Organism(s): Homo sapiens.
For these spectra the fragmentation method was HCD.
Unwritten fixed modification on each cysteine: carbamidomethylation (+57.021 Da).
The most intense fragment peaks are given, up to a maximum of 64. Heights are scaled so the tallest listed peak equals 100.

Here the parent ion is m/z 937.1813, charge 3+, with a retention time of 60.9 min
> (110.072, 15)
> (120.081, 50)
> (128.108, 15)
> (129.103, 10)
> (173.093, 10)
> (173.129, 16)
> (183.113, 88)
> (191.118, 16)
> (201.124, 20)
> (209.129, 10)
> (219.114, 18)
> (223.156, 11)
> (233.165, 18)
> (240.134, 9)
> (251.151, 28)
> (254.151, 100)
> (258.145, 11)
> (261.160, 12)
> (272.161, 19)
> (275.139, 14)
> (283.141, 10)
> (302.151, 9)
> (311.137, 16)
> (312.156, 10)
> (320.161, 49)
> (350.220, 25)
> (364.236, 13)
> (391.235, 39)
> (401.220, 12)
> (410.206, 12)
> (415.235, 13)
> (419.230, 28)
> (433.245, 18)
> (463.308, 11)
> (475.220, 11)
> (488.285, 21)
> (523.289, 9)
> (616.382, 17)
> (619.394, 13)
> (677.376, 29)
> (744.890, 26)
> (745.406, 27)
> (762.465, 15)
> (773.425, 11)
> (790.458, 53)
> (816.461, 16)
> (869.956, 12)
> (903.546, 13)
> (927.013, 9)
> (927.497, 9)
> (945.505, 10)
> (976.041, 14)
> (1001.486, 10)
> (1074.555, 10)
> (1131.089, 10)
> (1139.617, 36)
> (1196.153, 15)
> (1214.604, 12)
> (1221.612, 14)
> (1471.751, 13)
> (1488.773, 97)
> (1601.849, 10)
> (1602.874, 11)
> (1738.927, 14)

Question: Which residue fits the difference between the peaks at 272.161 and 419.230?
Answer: Subtraction gives 147.069, which matches the residue mass of phenylalanine (F) (147.068).

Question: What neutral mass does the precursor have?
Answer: By the relation M = (m/z − 1.00728) × 3, M is 2808.522 Da.

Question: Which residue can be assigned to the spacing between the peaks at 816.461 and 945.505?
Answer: Peak-to-peak difference 129.044; matches glutamate (E), residue mass 129.043.

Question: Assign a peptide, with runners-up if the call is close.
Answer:
1. VTAFIGNGVVIHLPGLFEEAEKNVQK - 0.99

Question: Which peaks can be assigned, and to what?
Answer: y4 488.285 | y5 616.382 | y7 816.461 | y8 945.505 | y9 1074.555 | y10 1221.612 | y13 1488.773 | y13++ 744.890 | y14 1601.849 | y15 1738.927 | y15++ 869.956 | y17++ 976.041 | y21++ 1139.617 | y22++ 1196.153 | b2 201.124 | b3 272.161 | b4 419.230 | y1-H2O 129.103 | y2-NH3 258.145 | y8-H2O 927.497 | y13-NH3 1471.751 | y21-NH3++ 1131.089 | b2-H2O 183.113 | b3-H2O 254.151 | b4-H2O 401.220 | a2 173.129 | a4 391.235 | internal-TA 173.093 | internal-AF-CO 191.118 | internal-AF 219.114 | internal-IH-CO 223.156 | internal-FI-CO 233.165 | internal-IH 251.151 | internal-FI 261.160 | internal-TAF-H2O 302.151 | internal-TAF 320.161 | internal-VIH 350.220 | internal-IHL 364.236 | internal-PGLF 415.235 | internal-TAFI 433.245 | immonium H 110.072 | immonium F 120.081

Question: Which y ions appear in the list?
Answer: y4, y5, y7, y8, y9, y10, y13, y14, y15, y17, y21 and y22.